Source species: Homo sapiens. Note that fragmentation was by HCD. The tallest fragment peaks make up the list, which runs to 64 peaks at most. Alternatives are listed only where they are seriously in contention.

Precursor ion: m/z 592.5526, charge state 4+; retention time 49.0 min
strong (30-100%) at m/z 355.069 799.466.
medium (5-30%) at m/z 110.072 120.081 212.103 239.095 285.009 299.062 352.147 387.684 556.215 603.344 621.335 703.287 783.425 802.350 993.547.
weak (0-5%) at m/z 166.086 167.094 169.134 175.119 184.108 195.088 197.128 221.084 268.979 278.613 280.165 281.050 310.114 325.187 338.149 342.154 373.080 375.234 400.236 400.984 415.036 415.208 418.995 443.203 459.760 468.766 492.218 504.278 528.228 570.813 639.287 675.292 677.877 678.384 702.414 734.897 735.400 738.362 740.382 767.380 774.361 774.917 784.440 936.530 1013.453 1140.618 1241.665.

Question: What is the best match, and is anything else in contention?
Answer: VM[+15.9949]DGHFVPNITFGHPVVESLR
Posterior probability: 99%

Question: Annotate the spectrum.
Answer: 799.466 y7, 212.103 internal-PN, 120.081 immonium F, 556.215 b5, 603.344 y5, 703.287 b6, 352.147 b6++, 783.425 y14++, 110.072 immonium H, 802.350 b7, 621.335 y11++, 993.547 y9, 375.234 y3, 400.236 y7++, 443.203 internal-TFGH, 678.384 y12++ 13C, 738.362 b7-CH4SO, 702.414 y6, 195.088 internal-GH, 639.287 b6-CH4SO, 1140.618 y10, 677.877 y12++, 570.813 y10++, 325.187 internal-PNI, 1241.665 y11, 468.766 y8++, 492.218 b5-CH4SO, 342.154 internal-GHF, 1013.453 b9, 169.134 internal-VP-CO, 278.613 b5++, 167.094 internal-GH-CO, 175.119 y1, 504.278 y4, 774.917 y14-NH3++, 774.361 a7, 675.292 a6, 459.760 y8-H2O++, 184.108 internal-PN-CO, 734.897 y13++, 936.530 y8, 197.128 internal-VP, 310.114 internal-DGH

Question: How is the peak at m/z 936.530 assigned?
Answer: The identity of the m/z 936.530 peak is y8: the last 8 residues (HPVVESLR), charge 1+.

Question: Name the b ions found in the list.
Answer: b5, b6, b7 and b9.

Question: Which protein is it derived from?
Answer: Ribulose-phosphate 3-epimerase (RPE, Q96AT9), residues 38 to 58; it is shared, with other genes numbering 1.